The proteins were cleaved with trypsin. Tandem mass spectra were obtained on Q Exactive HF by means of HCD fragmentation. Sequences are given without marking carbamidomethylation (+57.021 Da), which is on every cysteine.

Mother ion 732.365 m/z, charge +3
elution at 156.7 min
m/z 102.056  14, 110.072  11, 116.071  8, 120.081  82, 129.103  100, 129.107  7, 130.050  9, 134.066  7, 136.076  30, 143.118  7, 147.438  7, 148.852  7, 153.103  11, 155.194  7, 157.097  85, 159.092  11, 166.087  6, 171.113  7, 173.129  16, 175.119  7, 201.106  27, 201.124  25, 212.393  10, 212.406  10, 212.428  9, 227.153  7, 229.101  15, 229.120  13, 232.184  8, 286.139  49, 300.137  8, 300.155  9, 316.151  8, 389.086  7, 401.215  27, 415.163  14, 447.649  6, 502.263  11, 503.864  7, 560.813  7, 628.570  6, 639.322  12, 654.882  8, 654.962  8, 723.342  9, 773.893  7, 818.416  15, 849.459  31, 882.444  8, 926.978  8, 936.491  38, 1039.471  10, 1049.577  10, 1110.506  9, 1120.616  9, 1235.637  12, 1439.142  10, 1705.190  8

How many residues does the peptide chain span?
20 amino acid residues.

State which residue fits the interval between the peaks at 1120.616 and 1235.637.
The gap amounts to 115.021; the matching residue is aspartate (D) at residue mass 115.027.

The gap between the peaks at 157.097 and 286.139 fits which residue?
The peaks are 129.042 apart, matching glutamate (E) with residue mass 129.043.

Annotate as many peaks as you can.
102.056 -> immonium E; 110.072 -> immonium H; 120.081 -> immonium F; 129.103 -> a2; 157.097 -> b2; 173.129 -> int LS-CO; 175.119 -> y1; 201.106 -> int PM-CO; 201.124 -> int LS; 229.101 -> int PM; 229.120 -> int VE; 286.139 -> b3; 300.137 -> int PMA; 300.155 -> int ADL; 401.215 -> y3; 415.163 -> int PMAD; 502.263 -> y4; 560.813 -> y10++; 639.322 -> y5; 849.459 -> y7; 936.491 -> y8; 1049.577 -> y9; 1120.616 -> y10; 1235.637 -> y11

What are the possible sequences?
GVEFPMADLDALSPIHTPQ[Deamidated]R (confidence 95%)

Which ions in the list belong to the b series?
b2 and b3.